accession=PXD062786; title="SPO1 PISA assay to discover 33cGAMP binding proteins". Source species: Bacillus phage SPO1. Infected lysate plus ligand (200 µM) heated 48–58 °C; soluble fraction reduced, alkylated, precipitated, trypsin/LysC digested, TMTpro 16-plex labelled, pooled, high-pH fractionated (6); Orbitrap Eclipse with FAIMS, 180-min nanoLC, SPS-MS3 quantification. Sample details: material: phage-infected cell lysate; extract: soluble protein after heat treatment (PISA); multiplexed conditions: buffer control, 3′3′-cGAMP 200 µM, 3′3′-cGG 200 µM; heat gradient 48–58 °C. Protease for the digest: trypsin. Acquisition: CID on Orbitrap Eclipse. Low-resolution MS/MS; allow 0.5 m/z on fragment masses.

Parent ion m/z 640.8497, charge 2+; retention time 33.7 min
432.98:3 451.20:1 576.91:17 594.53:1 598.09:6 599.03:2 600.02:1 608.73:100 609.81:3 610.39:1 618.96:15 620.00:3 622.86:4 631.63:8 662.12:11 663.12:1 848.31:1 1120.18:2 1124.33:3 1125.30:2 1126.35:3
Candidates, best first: no confident match